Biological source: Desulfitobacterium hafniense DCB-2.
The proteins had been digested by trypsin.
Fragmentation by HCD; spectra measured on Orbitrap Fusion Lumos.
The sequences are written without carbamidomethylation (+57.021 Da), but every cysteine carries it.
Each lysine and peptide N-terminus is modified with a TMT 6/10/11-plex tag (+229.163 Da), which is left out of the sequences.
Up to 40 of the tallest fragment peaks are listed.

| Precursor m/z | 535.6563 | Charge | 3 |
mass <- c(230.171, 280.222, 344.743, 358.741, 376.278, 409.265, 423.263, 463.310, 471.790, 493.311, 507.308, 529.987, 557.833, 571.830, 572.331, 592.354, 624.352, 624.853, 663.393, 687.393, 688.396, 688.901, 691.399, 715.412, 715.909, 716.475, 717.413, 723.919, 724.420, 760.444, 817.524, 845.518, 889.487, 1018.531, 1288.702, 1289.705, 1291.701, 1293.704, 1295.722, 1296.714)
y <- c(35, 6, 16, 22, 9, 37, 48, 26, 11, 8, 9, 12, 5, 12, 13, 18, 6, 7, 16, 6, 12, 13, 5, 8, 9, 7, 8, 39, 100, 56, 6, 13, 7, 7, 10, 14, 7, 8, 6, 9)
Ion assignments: cleaved tag at 230.17, b_2²⁺ at 358.74, y_1 at 376.28, b_3²⁺ at 423.26, y_2 at 463.31, b_4²⁺ at 471.79, b_5²⁺ at 507.31, b_6²⁺ at 571.83, b_6²⁺ 13C at 572.33, y_3 at 592.35, y_4 at 663.39, b_2 at 716.48, y_5 at 760.44, a_3 at 817.52, b_3 at 845.52, y_6 at 889.49, y_7 at 1018.53
Candidate: KEEPAESK - 99%
PTMs: only the fixed ones
Formula: C62[13C]12H124N13[15N]3O22
Matched intensity: 47%
Bonds covered: 7 of 7
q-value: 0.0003
From protein: Sec-independent protein translocase protein TatA (tatA, B8G0N0)